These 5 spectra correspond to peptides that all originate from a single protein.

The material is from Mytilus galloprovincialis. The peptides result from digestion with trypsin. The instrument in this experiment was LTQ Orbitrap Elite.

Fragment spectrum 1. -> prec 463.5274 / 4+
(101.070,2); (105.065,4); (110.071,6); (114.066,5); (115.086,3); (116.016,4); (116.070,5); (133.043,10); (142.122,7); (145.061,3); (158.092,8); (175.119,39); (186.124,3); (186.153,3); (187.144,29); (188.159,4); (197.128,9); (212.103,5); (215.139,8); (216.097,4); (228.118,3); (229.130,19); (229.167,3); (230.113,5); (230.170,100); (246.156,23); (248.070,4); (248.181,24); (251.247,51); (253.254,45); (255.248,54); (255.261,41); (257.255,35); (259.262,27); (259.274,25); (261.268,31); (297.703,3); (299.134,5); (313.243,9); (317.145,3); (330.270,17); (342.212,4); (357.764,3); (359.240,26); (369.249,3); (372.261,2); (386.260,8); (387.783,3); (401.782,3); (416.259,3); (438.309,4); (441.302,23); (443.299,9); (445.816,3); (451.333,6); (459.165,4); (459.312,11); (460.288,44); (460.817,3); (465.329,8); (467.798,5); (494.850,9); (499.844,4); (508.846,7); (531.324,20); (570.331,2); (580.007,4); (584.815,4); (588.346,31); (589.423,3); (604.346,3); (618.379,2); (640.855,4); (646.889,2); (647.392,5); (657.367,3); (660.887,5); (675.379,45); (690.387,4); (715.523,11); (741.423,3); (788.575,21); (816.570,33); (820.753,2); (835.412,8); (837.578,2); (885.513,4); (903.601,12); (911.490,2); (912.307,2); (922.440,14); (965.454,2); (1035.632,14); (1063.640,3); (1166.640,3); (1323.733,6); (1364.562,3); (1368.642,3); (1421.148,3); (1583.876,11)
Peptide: ITK[TMT6plex]K[TMT6plex]SC[Carbamidomethyl]SGATIAR [almost certain, 99%]
Annotated peaks:
mz,ion
230.170,whole tag
675.379,y7
460.288,y4
175.119,y1
816.570,int. TK[TMT6plex]K[TMT6plex]
588.346,y6
187.144,a2
359.240,y3
246.156,y2
531.324,y5
229.130,y2-17
922.440,y9
903.601,int. TK[TMT6plex]K[TMT6plex]S
133.043,immonium C(cam)
197.128,b2-18
158.092,y1-17
465.329,b4^2+
215.139,b2
835.412,y8
508.846,b5^2+
230.113,int. GAT
212.103,int. GAT-18
660.887,b8^2+
499.844,b5-18^2+
216.097,int. SGA
342.212,y3-17
580.007,y12^3+
317.145,int. SGAT
657.367,y7-18
570.331,y6-18

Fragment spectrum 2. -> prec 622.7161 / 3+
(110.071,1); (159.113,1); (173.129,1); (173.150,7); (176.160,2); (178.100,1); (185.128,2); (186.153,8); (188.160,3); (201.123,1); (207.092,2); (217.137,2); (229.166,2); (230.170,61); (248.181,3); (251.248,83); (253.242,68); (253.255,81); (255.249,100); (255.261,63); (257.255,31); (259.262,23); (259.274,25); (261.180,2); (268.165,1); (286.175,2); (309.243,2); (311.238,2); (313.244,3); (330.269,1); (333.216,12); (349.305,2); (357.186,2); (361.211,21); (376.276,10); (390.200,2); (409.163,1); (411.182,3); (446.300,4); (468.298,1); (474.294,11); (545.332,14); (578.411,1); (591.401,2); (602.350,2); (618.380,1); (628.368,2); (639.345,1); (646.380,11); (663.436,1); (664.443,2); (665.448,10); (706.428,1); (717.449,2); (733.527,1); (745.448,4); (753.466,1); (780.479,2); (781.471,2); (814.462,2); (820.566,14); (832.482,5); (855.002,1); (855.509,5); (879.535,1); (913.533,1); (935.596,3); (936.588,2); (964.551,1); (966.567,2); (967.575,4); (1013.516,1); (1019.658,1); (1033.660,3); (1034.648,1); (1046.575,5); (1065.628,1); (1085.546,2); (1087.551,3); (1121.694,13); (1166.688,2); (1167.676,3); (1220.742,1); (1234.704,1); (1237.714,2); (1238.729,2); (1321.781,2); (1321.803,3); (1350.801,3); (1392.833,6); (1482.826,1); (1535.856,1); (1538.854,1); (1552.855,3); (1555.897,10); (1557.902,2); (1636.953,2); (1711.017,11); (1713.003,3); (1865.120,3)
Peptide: [TMT6plex]-MLATVSVDSK[TMT6plex]K[TMT6plex] [almost certain, 99%]
Annotated peaks:
mz,ion
230.170,whole tag
361.211,b1
820.566,y3
545.332,b3
1121.694,y6
333.216,a1
646.380,b4
474.294,b2
376.276,y1
1392.833,y9
832.482,b6
1046.575,b8
446.300,a2
745.448,b5
935.596,y4
1321.803,y8
717.449,a5
814.462,b6-18
628.368,b4-18
753.466,y10^2+
733.527,y2
618.380,a4
1034.648,y5
468.298,y4^2+
913.533,b7-18

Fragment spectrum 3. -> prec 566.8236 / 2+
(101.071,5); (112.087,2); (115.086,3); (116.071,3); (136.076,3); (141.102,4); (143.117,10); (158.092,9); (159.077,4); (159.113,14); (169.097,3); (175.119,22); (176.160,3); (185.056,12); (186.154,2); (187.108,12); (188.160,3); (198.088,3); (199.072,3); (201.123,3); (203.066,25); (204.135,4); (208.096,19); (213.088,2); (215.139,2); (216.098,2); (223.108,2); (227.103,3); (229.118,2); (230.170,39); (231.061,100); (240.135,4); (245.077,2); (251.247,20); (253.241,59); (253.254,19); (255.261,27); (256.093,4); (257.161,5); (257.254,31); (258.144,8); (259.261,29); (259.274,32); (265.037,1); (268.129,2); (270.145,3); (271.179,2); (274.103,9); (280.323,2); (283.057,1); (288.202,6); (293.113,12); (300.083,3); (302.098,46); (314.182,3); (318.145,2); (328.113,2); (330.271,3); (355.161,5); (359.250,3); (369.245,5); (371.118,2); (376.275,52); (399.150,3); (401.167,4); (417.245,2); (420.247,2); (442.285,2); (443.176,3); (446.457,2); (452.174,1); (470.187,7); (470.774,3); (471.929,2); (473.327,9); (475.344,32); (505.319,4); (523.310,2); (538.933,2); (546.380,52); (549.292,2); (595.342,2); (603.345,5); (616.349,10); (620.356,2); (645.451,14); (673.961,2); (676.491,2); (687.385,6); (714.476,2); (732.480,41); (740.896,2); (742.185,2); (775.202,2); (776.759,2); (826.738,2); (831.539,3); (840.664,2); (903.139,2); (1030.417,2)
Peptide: DDAVSVAVK[TMT6plex] [almost certain, 99%]
Annotated peaks:
mz,ion
231.061,b2
376.275,y1
546.380,y3
302.098,b3
732.480,y5
230.170,whole tag
475.344,y2
203.066,a2
159.113,int. VS-28
645.451,y4
187.108,int. VS
274.103,a3
258.144,int. AVS
470.187,b5-18
240.135,int. AVS-18
401.167,b4
359.250,y1-17
169.097,int. VS-18
714.476,y5-18

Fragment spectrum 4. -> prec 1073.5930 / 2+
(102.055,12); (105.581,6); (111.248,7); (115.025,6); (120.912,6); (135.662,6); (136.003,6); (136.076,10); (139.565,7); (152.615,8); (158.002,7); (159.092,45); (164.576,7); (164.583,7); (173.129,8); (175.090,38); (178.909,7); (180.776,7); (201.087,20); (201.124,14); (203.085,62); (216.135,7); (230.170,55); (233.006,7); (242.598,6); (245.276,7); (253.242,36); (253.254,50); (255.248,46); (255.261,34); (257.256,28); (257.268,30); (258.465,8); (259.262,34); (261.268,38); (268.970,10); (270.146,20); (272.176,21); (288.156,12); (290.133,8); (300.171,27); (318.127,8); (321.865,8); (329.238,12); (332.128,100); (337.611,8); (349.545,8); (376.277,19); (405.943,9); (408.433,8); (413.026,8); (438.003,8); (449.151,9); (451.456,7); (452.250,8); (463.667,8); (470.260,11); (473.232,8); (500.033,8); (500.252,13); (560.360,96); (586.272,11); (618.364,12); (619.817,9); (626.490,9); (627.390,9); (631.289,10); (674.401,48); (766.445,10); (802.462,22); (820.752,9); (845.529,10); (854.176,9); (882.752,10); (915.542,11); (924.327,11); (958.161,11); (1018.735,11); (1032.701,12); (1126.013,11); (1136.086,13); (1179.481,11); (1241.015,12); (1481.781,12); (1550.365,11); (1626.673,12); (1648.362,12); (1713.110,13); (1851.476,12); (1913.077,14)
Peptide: MAEIWLSSLSLIQNPSK[TMT6plex] [almost certain, 99%]
Annotated peaks:
mz,ion
332.128,b3
560.360,y3
203.085,b2
230.170,whole tag
674.401,y4
159.092,immonium W
175.090,a2
802.462,y5
270.146,int. LSS-18
376.277,y1
500.252,int. AEIW
288.156,int. LSS
102.055,immonium E
915.542,y6
631.289,b5

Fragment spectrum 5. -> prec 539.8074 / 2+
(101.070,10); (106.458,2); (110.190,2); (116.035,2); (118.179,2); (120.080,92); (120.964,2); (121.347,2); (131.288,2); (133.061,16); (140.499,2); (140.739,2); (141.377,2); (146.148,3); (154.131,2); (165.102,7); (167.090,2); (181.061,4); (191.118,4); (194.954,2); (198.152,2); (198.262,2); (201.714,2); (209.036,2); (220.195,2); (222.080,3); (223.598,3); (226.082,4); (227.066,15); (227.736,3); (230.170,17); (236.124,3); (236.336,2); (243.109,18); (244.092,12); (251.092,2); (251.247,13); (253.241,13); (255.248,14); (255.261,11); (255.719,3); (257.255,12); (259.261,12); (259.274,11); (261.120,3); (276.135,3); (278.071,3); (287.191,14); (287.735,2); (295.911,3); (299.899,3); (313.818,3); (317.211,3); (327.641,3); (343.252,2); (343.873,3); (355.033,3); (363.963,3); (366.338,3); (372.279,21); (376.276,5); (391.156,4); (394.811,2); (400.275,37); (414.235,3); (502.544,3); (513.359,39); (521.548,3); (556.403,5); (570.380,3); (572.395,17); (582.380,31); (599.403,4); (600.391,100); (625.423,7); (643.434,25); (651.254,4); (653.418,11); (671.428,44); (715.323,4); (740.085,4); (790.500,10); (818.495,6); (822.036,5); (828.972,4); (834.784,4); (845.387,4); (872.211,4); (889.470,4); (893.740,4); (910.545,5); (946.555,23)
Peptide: [TMT6plex]-GILSAFQN [almost certain, 99%]
Annotated peaks:
mz,ion
600.391,b4
120.080,immonium F
671.428,b5
513.359,b3
400.275,b2
582.380,b4-18
643.434,a5
946.555,b7
372.279,a2
243.109,y2-18
572.395,a4
230.170,whole tag
133.061,y1
287.191,b1
244.092,y2-17
653.418,b5-18
101.070,immonium Q
790.500,a6
818.495,b6
391.156,y3-17
261.120,y2
276.135,int. FQ
116.035,y1-17

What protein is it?
Vitellogenin domain-containing protein (MGAL_10B068583, A0A8B6DJL7).